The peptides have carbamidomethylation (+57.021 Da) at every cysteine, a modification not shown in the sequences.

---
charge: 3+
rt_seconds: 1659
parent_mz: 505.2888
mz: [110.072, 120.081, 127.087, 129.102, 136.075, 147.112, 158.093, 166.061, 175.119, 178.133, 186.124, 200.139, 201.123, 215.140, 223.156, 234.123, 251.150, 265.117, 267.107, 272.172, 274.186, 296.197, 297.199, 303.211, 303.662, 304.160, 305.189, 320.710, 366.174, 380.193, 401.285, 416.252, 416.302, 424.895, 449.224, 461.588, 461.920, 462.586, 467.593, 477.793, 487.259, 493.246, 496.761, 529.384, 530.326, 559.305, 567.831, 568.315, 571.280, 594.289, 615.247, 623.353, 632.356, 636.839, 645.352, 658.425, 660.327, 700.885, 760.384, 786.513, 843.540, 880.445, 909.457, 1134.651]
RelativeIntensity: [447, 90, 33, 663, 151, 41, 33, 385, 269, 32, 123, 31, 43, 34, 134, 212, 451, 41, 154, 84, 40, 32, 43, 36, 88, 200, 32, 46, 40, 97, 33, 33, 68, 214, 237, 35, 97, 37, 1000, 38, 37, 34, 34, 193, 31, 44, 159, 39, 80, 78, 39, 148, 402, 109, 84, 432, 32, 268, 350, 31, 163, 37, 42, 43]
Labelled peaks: 147.11 is y1, 303.21 is y2, 416.30 is y3, 529.38 is y4, 658.43 is y5, 786.51 is y6, 843.54 is y7, 1134.65 is y9, 567.83 is y9++, 632.36 is y10++, 700.89 is y11++, 467.59 is y11+++, 251.15 is b2, 380.19 is b3, 493.25 is b8++, 129.10 is y1-H2O, 200.14 is y3-NH3++, 320.71 is y5-H2O++, 477.79 is y8-NH3++, 623.35 is y10-H2O++, 223.16 is a2, 110.07 is H immonium, 136.08 is Y immonium
Putative IDs:
1) IHEYQGKEILRK (prob. 0.99)
Mods: none
Bonds covered: 10 of 11
Precursor neutral mass: 1512.845 Da
Order not fixed by the main ion series: Y4-Q5

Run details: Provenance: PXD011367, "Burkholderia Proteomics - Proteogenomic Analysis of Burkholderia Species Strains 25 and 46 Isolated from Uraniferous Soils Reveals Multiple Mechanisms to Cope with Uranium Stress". Sample organism: Burkholderia sp. H5.7(2011). Sample conditions: strain: SRS-46; genome: SAMN08567954; material: cells; treatment: uranyl nitrate; dose: 1000 µM uranium; time: 1 day; medium: 4 M medium with 0.04% yeast extract. For digestion, trypsin was used. The instrument in this experiment was Q Exactive.